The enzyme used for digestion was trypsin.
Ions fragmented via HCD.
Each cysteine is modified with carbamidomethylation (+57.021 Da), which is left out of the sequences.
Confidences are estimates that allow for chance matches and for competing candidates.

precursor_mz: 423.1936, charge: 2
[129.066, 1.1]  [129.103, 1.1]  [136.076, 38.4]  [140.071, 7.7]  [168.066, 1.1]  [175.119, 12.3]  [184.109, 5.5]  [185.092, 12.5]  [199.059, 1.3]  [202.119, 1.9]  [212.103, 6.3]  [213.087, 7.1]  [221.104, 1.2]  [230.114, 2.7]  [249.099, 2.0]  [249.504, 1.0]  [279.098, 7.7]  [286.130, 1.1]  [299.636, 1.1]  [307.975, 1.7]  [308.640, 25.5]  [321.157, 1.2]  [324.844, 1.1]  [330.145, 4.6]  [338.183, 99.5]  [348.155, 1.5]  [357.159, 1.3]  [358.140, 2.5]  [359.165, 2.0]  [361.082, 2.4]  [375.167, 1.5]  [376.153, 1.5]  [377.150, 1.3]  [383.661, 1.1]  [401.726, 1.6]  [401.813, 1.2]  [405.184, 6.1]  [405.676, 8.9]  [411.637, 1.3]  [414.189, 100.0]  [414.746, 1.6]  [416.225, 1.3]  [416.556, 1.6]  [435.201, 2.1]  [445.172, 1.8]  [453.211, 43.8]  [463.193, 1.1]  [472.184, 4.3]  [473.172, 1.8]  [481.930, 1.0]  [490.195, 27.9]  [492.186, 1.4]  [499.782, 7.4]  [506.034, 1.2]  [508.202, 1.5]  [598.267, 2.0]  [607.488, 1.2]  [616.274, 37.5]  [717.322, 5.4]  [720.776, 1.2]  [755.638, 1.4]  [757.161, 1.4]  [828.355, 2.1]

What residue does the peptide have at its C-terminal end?
Residue: arginine (R).

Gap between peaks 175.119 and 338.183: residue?
The gap equals 163.064 and corresponds to tyrosine (Y), which has a residue mass of 163.063.

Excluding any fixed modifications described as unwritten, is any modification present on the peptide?
No reportable modification.

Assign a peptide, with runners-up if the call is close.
{"QTYDYR": 0.98}

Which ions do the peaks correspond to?
175.12 is y1, 338.18 is y2, 453.21 is y3, 616.27 is y4, 308.64 is y4 2+, 717.32 is y5, 359.17 is y5 2+, 230.11 is b2, 508.20 is b4, 321.16 is y2-NH3, 435.20 is y3-H2O, 598.27 is y4-H2O, 299.64 is y4-H2O 2+, 212.10 is b2-H2O, 213.09 is b2-NH3, 375.17 is b3-H2O, 376.15 is b3-NH3, 490.20 is b4-H2O, 202.12 is a2, 414.19 is precursor-H2O 2+, 279.10 is int. YD, 136.08 is imm Y

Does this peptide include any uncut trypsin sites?
None.

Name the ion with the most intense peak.
The signal at m/z 414.189 corresponds to precursor-H2O 2+, namely the whole peptide after loss of water.

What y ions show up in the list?
y1, y2, y3, y4 and y5.